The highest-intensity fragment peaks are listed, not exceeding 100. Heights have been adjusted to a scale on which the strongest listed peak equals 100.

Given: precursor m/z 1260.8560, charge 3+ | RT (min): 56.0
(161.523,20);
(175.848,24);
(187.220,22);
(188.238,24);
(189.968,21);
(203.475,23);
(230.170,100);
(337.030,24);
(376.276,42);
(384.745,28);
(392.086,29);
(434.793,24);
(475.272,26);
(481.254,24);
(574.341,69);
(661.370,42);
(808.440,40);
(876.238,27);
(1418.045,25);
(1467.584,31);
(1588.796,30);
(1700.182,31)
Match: [TMT6plex]-STGVSFWTQDSDENEQEQQS[Phospho]DTEEGS[Phospho]NK[TMT6plex]
Certainty: 0.10
Other contenders: [TMT6plex]-STGVSFWTQDS[Phospho]DENEQEQQSDTEEGS[Phospho]NK[TMT6plex] - 0.10; [TMT6plex]-STGVSFWT[Phospho]QDSDENEQEQQSDTEEGS[Phospho]NK[TMT6plex] - 0.10; [TMT6plex]-STGVSFWTQDSDENEQEQQSDT[Phospho]EEGS[Phospho]NK[TMT6plex] - 0.05; anything else - 0.65
Observed mass: 3779.546 Da
Labelled peaks, taking the likeliest candidate:
y1: 376.276
b3: 475.272
b4: 574.341
b5: 661.370
b6: 808.440
whole tag: 230.170

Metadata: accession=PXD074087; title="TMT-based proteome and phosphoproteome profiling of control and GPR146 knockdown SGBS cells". The analysed material came from Homo sapiens. The study asks how the orphan receptor GPR146 shapes protein abundance and phosphorylation signalling in human SGBS preadipocytes. Control and GPR146 knockdown cells (three replicates each) were multiplexed with TMT6plex and analysed as total proteome input and as TiO2-enriched phosphopeptides, each fractionated by high-pH reversed phase. The sample: strain: SGBS; material: preadipocyte cells; extract: TiO2-enriched phosphopeptides; multiplexed conditions: control and GPR146 knockdown, 3 replicates each. Cleavage enzyme: trypsin. Acquisition: HCD on Orbitrap Fusion Lumos.